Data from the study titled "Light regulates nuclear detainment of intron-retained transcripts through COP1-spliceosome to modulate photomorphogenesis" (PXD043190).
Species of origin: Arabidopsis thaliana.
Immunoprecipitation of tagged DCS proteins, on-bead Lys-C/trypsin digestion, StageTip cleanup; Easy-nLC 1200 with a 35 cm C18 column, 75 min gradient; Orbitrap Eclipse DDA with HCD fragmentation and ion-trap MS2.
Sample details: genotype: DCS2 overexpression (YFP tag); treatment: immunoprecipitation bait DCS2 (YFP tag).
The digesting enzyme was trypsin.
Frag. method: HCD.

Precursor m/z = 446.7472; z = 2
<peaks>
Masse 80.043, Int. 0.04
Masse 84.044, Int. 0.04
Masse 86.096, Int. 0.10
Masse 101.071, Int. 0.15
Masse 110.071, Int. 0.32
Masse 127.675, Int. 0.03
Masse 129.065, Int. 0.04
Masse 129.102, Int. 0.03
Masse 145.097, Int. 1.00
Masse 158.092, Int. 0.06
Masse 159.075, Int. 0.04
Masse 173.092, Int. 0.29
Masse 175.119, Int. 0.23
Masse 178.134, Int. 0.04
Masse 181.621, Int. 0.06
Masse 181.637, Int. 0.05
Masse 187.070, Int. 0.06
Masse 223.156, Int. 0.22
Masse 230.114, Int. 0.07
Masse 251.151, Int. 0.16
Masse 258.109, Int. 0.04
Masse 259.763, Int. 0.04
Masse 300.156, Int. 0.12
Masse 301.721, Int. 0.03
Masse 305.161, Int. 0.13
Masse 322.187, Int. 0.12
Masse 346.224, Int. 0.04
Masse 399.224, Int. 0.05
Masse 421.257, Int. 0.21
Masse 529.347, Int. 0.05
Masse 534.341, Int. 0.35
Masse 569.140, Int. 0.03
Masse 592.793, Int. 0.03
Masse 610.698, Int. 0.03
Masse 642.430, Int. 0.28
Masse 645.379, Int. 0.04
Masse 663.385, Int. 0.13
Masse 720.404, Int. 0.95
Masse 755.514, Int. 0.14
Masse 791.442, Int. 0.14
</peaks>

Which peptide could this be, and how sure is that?
1) TAGEIVFR | 0.99

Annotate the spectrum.
84.044 (imm. E-H2O) | 86.096 (imm. L/I) | 101.071 (internal AG-CO) | 129.065 (internal AG) | 145.097 (a2) | 158.092 (y1-NH3) | 159.075 (internal GE-CO) | 173.092 (b2) | 175.119 (y1) | 187.070 (internal GE) | 230.114 (b3) | 258.109 (internal AGE) | 300.156 (internal GEI) | 305.161 (y2-NH3) | 322.187 (y2) | 399.224 (internal GEIV) | 421.257 (y3) | 534.341 (y4) | 645.379 (y5-H2O) | 663.385 (y5) | 720.404 (y6) | 791.442 (y7)

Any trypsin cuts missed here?
No, none.

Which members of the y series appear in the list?
y1, y2, y3, y4, y5, y6 and y7.

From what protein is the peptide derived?
Acetate/butyrate--CoA ligase AAE7, peroxisomal (AAE7, Q8VZF1), residues 403 to 410; number of other genes with the same peptide: 2.